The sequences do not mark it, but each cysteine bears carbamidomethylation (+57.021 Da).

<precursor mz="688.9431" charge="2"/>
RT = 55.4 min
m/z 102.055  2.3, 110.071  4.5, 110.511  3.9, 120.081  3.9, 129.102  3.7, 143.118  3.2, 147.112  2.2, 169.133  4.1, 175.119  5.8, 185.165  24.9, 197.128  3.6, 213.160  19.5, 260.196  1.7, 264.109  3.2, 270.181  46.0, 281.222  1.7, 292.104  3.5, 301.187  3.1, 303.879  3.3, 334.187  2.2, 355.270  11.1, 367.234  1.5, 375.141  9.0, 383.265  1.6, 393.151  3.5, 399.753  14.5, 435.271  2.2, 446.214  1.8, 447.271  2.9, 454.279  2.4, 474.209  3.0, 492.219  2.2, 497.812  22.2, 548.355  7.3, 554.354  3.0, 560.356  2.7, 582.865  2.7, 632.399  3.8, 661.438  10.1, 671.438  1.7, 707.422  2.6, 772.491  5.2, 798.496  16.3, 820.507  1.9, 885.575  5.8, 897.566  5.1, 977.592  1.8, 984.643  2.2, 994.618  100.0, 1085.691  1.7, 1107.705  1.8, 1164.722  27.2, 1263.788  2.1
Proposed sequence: LVGLPVHLLFLR
Reliability: confident, 99%
Molecular formula: C68H113N17O13
Bonds covered: 10 of 11
Organism: Homo sapiens
Order taken from the database: F10-L11
Fragment ions: 110.071 Imm-H, 120.081 Imm-F, 169.133 internal-PV-CO, 175.119 y1, 185.165 a2, 197.128 internal-PV, 213.160 b2, 270.181 b3, 334.187 internal-PVH, 355.270 a4, 367.234 internal-VGLP, 383.265 b4, 399.753 y6++, 435.271 y3, 447.271 internal-LPVH, 497.812 y8++, 548.355 y4, 554.354 y9++, 560.356 internal-PVHLL, 582.865 y10++, 632.399 y11++, 661.438 y5, 707.422 internal-PVHLLF, 798.496 y6, 897.566 y7, 977.592 y8-NH3, 994.618 y8, 1107.705 y9, 1164.722 y10, 1263.788 y11

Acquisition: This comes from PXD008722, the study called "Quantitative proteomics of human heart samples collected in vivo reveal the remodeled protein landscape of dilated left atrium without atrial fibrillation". Organism(s): Homo sapiens. Recorded for this sample: material: right atrium biopsy; clinical group: mitral valve regurgitation; fraction: 8. Digestion of the proteins employed trypsin. Spectra were acquired by HCD fragmentation; the instrument was Q Exactive.